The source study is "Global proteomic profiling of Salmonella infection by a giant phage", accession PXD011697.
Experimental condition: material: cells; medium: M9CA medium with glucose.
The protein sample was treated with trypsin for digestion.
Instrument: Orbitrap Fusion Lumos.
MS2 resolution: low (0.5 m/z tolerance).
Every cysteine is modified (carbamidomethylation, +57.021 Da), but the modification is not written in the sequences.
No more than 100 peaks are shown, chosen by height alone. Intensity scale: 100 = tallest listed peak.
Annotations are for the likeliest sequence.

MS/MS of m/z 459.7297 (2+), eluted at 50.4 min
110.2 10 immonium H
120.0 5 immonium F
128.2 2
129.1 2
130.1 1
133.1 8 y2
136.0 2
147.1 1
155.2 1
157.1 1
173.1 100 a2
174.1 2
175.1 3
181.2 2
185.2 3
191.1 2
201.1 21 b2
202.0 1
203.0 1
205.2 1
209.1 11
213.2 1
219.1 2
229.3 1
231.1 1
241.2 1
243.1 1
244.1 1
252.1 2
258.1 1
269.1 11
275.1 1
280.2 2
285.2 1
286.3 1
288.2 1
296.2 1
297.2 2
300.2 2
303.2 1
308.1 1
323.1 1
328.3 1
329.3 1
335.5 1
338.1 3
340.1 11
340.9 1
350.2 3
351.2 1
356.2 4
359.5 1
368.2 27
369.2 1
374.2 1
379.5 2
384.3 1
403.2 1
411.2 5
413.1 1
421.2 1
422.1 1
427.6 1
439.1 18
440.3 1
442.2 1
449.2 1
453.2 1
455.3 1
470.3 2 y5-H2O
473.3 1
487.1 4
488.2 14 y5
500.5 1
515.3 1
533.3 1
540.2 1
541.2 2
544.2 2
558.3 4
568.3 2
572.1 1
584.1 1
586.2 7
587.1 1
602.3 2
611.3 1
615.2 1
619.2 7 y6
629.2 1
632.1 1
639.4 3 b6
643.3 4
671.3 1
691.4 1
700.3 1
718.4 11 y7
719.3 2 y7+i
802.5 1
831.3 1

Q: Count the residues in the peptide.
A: The peptide has 9 residues.

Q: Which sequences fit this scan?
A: SLVMHAFGG 99%

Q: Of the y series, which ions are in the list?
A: y2, y5, y6 and y7.

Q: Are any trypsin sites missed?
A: None were missed.

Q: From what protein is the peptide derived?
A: Uncharacterized protein (SPN3US_0043, G5DED6), residues 158 to 166.